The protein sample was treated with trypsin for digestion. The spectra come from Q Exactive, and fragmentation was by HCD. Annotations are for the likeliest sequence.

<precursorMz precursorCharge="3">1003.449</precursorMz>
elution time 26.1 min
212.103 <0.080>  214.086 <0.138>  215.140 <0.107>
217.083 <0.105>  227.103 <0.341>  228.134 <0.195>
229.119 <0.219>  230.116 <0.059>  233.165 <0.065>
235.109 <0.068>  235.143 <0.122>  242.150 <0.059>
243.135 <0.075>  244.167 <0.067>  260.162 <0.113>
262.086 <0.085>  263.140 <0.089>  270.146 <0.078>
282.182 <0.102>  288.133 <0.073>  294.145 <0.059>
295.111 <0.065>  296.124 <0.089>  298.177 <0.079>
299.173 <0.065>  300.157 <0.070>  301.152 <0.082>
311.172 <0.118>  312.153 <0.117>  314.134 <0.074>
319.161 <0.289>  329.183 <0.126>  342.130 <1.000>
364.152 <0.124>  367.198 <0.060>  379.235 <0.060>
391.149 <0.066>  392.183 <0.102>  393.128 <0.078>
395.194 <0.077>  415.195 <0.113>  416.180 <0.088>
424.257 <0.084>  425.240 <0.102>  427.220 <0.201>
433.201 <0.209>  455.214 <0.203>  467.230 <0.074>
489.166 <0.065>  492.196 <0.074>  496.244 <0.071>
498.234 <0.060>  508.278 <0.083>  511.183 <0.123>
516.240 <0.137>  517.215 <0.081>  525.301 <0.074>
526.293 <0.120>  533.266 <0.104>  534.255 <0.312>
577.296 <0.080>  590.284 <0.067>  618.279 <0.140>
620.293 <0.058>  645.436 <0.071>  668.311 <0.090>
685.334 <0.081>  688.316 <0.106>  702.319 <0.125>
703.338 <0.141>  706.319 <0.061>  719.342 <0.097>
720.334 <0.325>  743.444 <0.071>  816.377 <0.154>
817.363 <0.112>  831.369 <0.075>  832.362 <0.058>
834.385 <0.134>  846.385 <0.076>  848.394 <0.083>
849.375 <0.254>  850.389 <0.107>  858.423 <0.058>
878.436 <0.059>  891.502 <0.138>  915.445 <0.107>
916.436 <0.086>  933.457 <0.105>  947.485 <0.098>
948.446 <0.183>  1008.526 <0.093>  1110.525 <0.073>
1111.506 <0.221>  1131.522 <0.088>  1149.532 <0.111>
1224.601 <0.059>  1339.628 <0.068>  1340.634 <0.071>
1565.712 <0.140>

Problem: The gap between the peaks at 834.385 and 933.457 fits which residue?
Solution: The gap equals 99.072 and corresponds to valine (V), which has a residue mass of 99.068.

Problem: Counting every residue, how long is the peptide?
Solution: 25 amino acid residues.

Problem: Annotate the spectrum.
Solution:
mz,ion
319.161,y3
433.201,y4
534.255,y5
720.334,y6
849.375,y7
948.446,y8
1111.506,y9
1224.601,y10
1339.628,y11
1565.712,y13
228.134,b2
329.183,b3
703.338,b6
834.385,b7
933.457,b8
1149.532,b10
301.152,y3-H2O
415.195,y4-H2O
416.180,y4-NH3
516.240,y5-H2O
702.319,y6-H2O
831.369,y7-H2O
832.362,y7-NH3
311.172,b3-H2O
312.153,b3-NH3
424.257,b4-H2O
425.240,b4-NH3
525.301,b5-H2O
526.293,b5-NH3
685.334,b6-H2O
816.377,b7-H2O
817.363,b7-NH3
915.445,b8-H2O
916.436,b8-NH3
1131.522,b10-H2O
342.130,int(PED)
364.152,int(TDF)
391.149,int(C(cam)MV)
392.183,int(DIY)
393.128,int(TC(cam)M)
455.214,int(PEDI)
489.166,int(M(ox)PED)
492.196,int(TC(cam)MV)
511.183,int(TDFM(ox))
618.279,int(PEDIY)
1340.634,y11 isotope

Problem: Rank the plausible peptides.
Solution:
1) QVTLTC(cam)MVTDFM(ox)PEDIYVEWTNN(deam)GK [90%]

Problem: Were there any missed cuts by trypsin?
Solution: The peptide contains none.